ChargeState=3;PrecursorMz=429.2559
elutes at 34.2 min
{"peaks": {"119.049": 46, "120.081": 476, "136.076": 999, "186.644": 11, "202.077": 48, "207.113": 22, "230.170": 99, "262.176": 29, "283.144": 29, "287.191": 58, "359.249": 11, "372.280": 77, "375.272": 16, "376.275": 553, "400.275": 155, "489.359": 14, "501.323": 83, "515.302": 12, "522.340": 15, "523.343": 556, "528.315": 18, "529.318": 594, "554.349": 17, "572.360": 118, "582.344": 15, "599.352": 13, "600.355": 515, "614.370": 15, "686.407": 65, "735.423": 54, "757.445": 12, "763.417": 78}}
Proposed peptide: [TMT6plex]-GIEAYFK[TMT6plex]
Certainty: 0.99
PTMs: a TMT 6/10/11-plex tag on the N-terminus and a TMT 6/10/11-plex tag on K7
Molecular formula: C56[13C]8H98N10[15N]2O15
Order not shown by the fragments: none
Labelled peaks: y1 at 376.275, y2 at 523.343, y2^2 at 262.176, y3 at 686.407, y4 at 757.445, b1 at 287.191, b2 at 400.275, b3 at 529.318, b4 at 600.355, b5 at 763.417, y1-NH3 at 359.249, b4-H2O at 582.344, a2 at 372.280, a3 at 501.323, a4 at 572.360, a5 at 735.423, imm. F at 120.081, imm. Y at 136.076, whole tag at 230.170

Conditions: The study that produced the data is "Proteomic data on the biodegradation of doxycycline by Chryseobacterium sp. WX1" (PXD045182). The sample was sourced from Chryseobacterium sp. P567. Sample details: strain: WX1; material: cells; time: 24 h; medium: doxycycline degradation medium. The protein sample was treated with trypsin for digestion. Note that the data were acquired on Orbitrap Exploris 480 with HCD fragmentation.